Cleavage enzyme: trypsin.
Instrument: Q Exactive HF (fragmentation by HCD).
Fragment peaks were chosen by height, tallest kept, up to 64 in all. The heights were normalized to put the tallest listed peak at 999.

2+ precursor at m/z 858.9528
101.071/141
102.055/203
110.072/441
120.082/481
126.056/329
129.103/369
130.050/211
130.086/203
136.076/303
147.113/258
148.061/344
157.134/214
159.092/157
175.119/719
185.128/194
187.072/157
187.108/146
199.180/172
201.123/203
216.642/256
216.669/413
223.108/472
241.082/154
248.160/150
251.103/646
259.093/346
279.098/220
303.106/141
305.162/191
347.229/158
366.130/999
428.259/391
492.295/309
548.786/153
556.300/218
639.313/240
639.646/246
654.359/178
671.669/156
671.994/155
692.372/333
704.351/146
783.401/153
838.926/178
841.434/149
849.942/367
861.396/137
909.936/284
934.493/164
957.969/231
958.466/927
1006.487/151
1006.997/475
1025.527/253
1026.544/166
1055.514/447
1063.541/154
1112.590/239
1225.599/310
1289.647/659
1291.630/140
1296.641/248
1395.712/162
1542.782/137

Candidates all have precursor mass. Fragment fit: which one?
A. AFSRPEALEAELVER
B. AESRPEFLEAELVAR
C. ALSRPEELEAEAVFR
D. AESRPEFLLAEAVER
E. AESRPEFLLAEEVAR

Option C. Ion types: b and y; matched: 2 for A, 2 for B, 16 for C, 2 for D and 2 for E.

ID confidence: firm, 99%
Annotation:
ion	m/z
y1	175.12
y11	1289.65
immonium F	120.08
b4	428.26
precursor-H2O++	849.94
y6	692.37
b11	1225.60
y4	492.30
b9	1025.53
b12	1296.64
a2	157.13
immonium E	102.06
b2	185.13
y2-NH3	305.16
b6	654.36
y8	934.49
b13	1395.71
y9	1063.54
b7	783.40
b10++	548.79
b14	1542.78